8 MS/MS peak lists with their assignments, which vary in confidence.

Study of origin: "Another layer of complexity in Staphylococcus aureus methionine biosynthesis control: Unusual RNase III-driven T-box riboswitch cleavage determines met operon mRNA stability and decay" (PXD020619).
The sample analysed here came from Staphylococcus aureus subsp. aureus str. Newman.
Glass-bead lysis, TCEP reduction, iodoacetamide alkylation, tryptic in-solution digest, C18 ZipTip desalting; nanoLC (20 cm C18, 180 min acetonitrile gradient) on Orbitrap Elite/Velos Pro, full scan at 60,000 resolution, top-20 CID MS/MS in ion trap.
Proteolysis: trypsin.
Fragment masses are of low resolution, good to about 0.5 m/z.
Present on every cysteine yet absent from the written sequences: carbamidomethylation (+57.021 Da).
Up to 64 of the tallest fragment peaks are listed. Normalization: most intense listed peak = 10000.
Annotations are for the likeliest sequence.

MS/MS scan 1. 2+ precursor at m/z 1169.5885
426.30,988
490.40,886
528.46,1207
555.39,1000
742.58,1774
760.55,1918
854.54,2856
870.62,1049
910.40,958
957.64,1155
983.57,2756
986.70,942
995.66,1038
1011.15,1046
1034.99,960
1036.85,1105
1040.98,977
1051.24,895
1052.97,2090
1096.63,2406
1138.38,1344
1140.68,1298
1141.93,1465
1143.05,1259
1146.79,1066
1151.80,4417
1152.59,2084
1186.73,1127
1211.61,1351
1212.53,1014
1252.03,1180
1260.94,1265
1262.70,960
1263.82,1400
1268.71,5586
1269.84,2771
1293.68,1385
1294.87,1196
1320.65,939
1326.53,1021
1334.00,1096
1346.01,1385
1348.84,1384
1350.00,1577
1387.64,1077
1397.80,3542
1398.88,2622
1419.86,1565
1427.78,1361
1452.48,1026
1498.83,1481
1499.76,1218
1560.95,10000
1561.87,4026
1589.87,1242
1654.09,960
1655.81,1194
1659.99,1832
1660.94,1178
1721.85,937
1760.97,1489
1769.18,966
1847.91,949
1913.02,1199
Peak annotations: y4 at 426.30, y5 at 555.39, b7-H2O at 760.55, y8 at 854.54, y9 at 983.57, y10 at 1096.63, y11 at 1211.61, y11 M+1 at 1212.53, y12 at 1268.71, y12 M+1 at 1269.84, y13 at 1397.80, y13 M+1 at 1398.88, y14 at 1560.95, y14 M+1 at 1561.87, y15 at 1659.99, y15 M+1 at 1660.94, y16 at 1760.97, y17 at 1847.91, b17 at 1913.02
Top candidate: LTYLSTVYEGDLEDALEALGR(+10.01), probability 99%
Modifications: a heavy SILAC label on R21; Precursor mass error: +0.4 ppm; Bond coverage: 12 of 20; Stretches of unproven order: L1-L4, D14-L16, A18-R21

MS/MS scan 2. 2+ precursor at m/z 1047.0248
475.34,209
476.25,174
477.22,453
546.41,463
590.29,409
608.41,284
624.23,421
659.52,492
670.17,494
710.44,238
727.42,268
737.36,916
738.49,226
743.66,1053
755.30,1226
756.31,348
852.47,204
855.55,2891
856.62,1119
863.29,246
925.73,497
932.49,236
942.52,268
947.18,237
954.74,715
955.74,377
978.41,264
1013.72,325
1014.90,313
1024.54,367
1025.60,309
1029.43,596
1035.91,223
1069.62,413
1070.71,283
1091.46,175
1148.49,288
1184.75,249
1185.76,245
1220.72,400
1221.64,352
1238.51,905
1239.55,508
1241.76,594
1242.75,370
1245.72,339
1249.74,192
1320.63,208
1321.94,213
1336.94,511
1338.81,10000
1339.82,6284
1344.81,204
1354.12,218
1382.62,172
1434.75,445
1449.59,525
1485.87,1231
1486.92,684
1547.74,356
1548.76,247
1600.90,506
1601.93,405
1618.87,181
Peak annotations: y6 at 546.41, b5-H2O at 590.29, b5 at 608.41, y7 at 659.52, a6 at 727.42, b6-H2O at 737.36, b6-H2O M+1 at 738.49, y15²⁺ at 743.66, b6 at 755.30, b6 M+1 at 756.31, b7 at 852.47, y9 at 855.55, y9 M+1 at 856.62, y18²⁺ at 947.18, y10 at 954.74, y10 M+1 at 955.74, b9 at 1024.54, y11 at 1069.62, y11 M+1 at 1070.71, y12 at 1184.75, b11-H2O at 1220.72, b11-H2O M+1 at 1221.64, b11 at 1238.51, b11 M+1 at 1239.55, y13 at 1241.76, y13 M+1 at 1242.75, y14 at 1338.81, y14 M+1 at 1339.82, b13 at 1434.75, y15 at 1485.87, y15 M+1 at 1486.92, b14 at 1547.74, b14 M+1 at 1548.76, b15 at 1618.87
Top candidate: LSEYDFPGDDVPVIAGSALK, probability 99%
Modifications: none; Precursor mass error: -0.7 ppm; Bond coverage: 11 of 19; Peptide ends: one end was not made by the enzyme; Stretches of unproven order: L1-S2, E3-D5, P12-V13, G16-K20

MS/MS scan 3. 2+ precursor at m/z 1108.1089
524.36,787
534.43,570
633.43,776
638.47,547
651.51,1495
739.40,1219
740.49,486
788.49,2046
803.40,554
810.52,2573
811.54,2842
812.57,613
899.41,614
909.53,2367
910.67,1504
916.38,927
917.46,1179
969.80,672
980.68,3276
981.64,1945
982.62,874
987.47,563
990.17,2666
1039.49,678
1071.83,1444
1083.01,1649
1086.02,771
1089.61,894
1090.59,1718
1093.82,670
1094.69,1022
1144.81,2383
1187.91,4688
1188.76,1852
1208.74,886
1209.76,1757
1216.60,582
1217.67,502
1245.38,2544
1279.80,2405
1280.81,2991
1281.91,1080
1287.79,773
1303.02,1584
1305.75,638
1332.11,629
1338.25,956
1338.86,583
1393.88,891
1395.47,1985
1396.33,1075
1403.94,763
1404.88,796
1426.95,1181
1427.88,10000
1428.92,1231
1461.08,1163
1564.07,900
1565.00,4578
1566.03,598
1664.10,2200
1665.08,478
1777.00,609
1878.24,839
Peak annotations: a5 at 524.36, b5-H2O at 534.43, b6-H2O at 633.43, b6 at 651.51, b7 at 788.49, y17²⁺ at 990.17, b10 at 1071.83, y9 at 1144.81, b11-H2O at 1216.60, b11-H2O M+1 at 1217.67, y12 at 1427.88, y12 M+1 at 1428.92, y13 at 1565.00, y13 M+1 at 1566.03, y14 at 1664.10, y14 M+1 at 1665.08, y16 at 1878.24
Top candidate: HVTTIVHPADYQEVLTLLR(+10.01), probability 99%
Modifications: a heavy SILAC label on R19; Precursor mass error: -0.2 ppm; Bond coverage: 6 of 18; Stretches of unproven order: H1-V2, T4-I5, P8-D10, Y11-R19

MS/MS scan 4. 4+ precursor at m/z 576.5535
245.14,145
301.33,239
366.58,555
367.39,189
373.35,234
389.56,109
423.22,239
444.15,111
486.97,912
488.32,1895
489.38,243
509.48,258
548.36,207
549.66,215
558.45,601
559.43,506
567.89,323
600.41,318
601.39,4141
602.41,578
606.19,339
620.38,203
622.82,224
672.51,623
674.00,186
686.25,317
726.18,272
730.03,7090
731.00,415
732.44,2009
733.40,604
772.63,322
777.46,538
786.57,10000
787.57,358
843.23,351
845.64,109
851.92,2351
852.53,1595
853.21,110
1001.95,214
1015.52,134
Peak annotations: y3 at 373.35, b13³⁺ at 486.97, y4 at 488.32, y4 M+1 at 489.38, y5 at 601.39, y5 M+1 at 602.41, b11²⁺ at 622.82, b12²⁺ at 672.51, b13²⁺ at 730.03, y6 at 732.44, y6 M+1 at 733.40, b14-H2O²⁺ at 777.46, b14²⁺ at 786.57, b15²⁺ at 851.92
Top candidate: TVQDIK(+8.01)DHVEAVDIMLDAFK(+8.01), probability 90%
Modifications: a heavy SILAC label on K6 and a heavy SILAC label on K20; Precursor mass error: -0.0 ppm; Bond coverage: 7 of 19; Stretches of unproven order: T1-A11, A18-K20

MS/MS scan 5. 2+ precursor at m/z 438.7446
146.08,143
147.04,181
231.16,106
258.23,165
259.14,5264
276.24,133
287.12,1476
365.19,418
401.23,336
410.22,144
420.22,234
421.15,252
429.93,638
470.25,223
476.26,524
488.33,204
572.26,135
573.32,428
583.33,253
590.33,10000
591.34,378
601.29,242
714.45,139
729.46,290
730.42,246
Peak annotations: none made
Top candidate: no confident match

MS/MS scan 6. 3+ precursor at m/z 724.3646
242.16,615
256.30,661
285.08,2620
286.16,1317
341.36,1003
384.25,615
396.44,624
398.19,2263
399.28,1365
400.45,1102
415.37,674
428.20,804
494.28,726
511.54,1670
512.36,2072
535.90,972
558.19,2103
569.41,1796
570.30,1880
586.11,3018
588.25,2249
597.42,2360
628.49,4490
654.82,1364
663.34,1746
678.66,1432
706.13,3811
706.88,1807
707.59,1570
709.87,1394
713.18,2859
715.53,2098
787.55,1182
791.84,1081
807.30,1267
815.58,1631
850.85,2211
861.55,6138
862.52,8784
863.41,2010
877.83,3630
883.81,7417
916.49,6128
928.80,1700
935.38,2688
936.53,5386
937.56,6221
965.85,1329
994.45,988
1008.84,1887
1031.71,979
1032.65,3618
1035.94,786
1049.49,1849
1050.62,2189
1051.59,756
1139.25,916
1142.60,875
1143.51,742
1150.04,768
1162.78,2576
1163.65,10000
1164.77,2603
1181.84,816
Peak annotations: b2 at 242.16, b3 at 341.36, b4 at 398.19, y4 at 558.19, b12²⁺ at 628.49, b13²⁺ at 678.66, b16²⁺ at 807.30, y14²⁺ or y7 at 815.58, y8 at 916.49, b18²⁺ at 928.80, y18²⁺ at 965.85, b19²⁺ at 994.45, b11 at 1142.60
Top candidate: IQVGGSDQWGNITSGIELMR(+10.01), probability 85%
Modifications: a heavy SILAC label on R20; Precursor mass error: +0.2 ppm; Bond coverage: 9 of 19; Stretches of unproven order: I1-Q2, G5-N11, S14-I16, E17-L18

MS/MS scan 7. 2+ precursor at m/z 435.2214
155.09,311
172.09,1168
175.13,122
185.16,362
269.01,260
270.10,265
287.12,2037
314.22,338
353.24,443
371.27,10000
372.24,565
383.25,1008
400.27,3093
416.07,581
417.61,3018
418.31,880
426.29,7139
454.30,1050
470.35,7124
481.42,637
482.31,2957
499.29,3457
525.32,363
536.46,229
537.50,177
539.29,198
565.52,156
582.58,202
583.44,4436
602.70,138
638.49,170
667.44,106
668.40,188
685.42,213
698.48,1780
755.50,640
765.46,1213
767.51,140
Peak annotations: b2-NH3 at 155.09, b2 at 172.09, y1 at 185.16, b3-H2O at 269.01, b3-NH3 at 270.10, b3 at 287.12, y2 at 314.22, y3-H2O at 353.24, y3 at 371.27, b4-NH3 at 383.25, b4 at 400.27, parent-H2O²⁺ at 426.29, y4 at 470.35, b5-H2O at 481.42, b5-NH3 at 482.31, b5 at 499.29, b6-NH3 at 539.29, y5 at 583.44, b7-NH3 at 668.40, b7 at 685.42, y6 at 698.48, y7 at 755.50
Top candidate: NGDLVGER(+10.01), probability 99%
Modifications: a heavy SILAC label on R8; Precursor mass error: +0.5 ppm; Bond coverage: 7 of 7; Stretches of unproven order: none

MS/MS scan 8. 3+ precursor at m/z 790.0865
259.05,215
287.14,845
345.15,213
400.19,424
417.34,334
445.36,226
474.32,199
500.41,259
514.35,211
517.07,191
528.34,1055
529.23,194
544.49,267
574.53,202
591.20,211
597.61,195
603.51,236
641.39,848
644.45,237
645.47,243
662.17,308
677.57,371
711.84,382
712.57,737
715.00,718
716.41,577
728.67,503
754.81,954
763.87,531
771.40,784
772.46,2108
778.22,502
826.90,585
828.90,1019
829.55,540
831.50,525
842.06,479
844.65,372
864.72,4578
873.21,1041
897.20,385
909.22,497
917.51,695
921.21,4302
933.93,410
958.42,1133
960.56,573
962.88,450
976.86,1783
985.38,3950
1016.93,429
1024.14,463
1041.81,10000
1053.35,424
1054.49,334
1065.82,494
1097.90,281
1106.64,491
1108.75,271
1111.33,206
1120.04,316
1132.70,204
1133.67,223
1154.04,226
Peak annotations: b2 at 287.14, b3 at 400.19, y4 at 445.36, b4 at 528.34, b4 M+1 at 529.23, y5 at 574.53, b5 at 641.39, y6 at 645.47, b6 at 712.57, y13²⁺ at 715.00, y7 at 716.41, y14²⁺ at 772.46, y15²⁺ at 828.90, y8 at 831.50, y16²⁺ at 864.72, y17²⁺ at 921.21, y9 at 960.56, y18-NH3²⁺ at 976.86, y18²⁺ at 985.38, y19²⁺ at 1041.81
Top candidate: (+26.02)-MELQLAIDLLNKEDAAELANK, probability 85%
Modifications: an acetaldehyde adduct on the N-terminus; Precursor mass error: +0.9 ppm; Bond coverage: 13 of 20; Stretches of unproven order: M1-E2, L9-K12, L18-K21